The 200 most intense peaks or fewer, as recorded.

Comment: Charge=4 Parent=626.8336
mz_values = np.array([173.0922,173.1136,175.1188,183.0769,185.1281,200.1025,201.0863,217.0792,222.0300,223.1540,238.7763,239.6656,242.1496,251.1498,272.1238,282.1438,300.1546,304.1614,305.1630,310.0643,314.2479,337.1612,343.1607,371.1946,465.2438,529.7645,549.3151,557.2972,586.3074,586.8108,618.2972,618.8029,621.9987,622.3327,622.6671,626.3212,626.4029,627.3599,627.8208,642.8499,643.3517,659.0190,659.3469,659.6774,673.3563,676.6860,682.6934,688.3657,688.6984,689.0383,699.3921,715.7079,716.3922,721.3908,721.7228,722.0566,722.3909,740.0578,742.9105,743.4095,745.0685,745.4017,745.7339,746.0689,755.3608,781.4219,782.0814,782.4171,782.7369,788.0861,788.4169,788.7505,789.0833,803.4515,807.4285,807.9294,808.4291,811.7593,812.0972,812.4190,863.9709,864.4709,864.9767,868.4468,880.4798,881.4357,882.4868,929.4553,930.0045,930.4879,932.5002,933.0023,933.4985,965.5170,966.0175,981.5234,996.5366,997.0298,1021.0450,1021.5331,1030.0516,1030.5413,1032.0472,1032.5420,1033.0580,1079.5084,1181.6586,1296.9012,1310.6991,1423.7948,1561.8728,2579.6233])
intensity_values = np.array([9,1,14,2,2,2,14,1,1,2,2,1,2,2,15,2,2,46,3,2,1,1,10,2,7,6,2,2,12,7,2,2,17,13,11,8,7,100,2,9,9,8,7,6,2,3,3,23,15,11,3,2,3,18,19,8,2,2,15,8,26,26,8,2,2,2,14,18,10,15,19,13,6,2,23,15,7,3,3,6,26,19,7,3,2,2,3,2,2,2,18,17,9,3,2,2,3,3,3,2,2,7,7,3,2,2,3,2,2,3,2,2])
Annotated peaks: 175.1188 y1, 304.1614 y2, 465.2438 y8++, 529.7645 y9++, 586.3074 y10++, 642.8499 y11++, 699.3921 y12++, 742.9105 y13++, 807.4285 y14++, 863.9709 y15++, 932.5002 y16++, 621.9987 y16+++, 996.5366 y17++, 1032.0472 y18++, 688.3657 y18+++, 721.3908 y19+++, 745.0685 y20+++, 788.0861 y21+++, 811.7593 y22+++, 272.1238 b3, 343.1607 b4, 173.0922 int. AE-CO, 183.0769 int. AE-H2O, 200.1025 int. AQ, 201.0863 int. AE, 223.1540 int. HL-CO, 242.1496 int. AVA, 251.1498 int. HL, 282.1438 int. EAV-H2O, 300.1546 int. EAV, 337.1612 int. AQH, 371.1946 int. AEAV, 305.1630 y2 13C, 586.8108 y10++ 13C, 622.3327 y16+++ 13C, 622.6671 y16+++ 13C2, 643.3517 y11++ 13C, 688.6984 y18+++ 13C, 689.0383 y18+++ 13C2, 721.7228 y19+++ 13C, 722.0566 y19+++ 13C2, 722.3909 y19+++ 13C3, 743.4095 y13++ 13C, 745.4017 y20+++ 13C, 745.7339 y20+++ 13C2, 746.0689 y20+++ 13C3, 788.4169 y21+++ 13C, 788.7505 y21+++ 13C2, 789.0833 y21+++ 13C3, 807.9294 y14++ 13C, 808.4291 y14++ 13C2, 812.0972 y22+++ 13C, 864.4709 y15++ 13C, 864.9767 y15++ 13C2, 933.0023 y16++ 13C, 933.4985 y16++ 13C2, 997.0298 y17++ 13C, 1032.5420 y18++ 13C
Assignment: AAEAVAQHLESLILEGSLRPDER [99%]
Precursor mass error: +0.9 ppm; Source protein: Pyruvate dehydrogenase complex repressor (Pden_4400, A1BAC0); Observed mass: 2503.305 Da

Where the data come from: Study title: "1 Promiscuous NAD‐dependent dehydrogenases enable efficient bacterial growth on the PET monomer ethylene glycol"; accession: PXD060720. The sample was sourced from Paracoccus denitrificans SD1. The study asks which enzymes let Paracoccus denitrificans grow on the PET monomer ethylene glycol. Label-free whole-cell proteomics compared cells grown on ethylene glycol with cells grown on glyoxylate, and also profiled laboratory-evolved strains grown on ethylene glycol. Sample details: material: cells. Proteins were cut into peptides with trypsin. The fragmentation method was HCD, and the measurements were made on Orbitrap Exploris 480.